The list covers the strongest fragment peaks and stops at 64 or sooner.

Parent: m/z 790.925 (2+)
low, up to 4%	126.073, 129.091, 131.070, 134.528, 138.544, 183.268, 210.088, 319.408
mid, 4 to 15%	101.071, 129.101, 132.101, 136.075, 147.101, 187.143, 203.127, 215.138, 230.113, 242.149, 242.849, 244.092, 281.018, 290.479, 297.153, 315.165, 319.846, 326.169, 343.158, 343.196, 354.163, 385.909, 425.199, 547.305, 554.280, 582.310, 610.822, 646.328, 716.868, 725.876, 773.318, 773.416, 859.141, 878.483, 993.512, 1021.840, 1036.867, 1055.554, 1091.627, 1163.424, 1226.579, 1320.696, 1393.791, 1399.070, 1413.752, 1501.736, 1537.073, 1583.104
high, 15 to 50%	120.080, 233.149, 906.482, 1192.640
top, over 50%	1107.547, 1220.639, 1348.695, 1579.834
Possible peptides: {"ADGVFRFLSNLQTL": "99%"}
PTMs: none | Chemical formula: C72H113N19O21 | Calculated mass: 1579.8358 Da | Cleavages seen: 9 of 13 | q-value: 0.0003 | Source protein: Leucine-rich repeats and immunoglobulin-like domains protein 2 (LRIG2, E1BIT3) | Position in protein: 363-376 | Protein's organism: Bos taurus | Measured neutral mass: 1579.835 Da | Order not fixed by the main ion series: A1-G3, F5-R6, F7-L8
Labelled peaks: b12 at 1348.70 | b11 at 1220.64 | b10 at 1107.55 | b8 at 906.48 | y2 at 233.15 | imm. F at 120.08 | a11 at 1192.64 | a8 at 878.48 | b11^2 at 610.82 | y2-H2O at 215.14 | b9 at 993.51 | y3-H2O at 343.20 | a4 at 315.17 | b3 at 244.09 | a12 at 1320.70 | b6 at 646.33 | imm. Q at 101.07 | b13-NH3^2 at 716.87 | y1 at 132.10 | b10^2 at 554.28 | b4 at 343.16 | internal QT at 230.11 | internal LQ at 242.15

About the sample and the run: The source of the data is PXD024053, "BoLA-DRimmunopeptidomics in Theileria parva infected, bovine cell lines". The sample comes from Bos taurus. Data were acquired on peptides that had not been treated with a protease.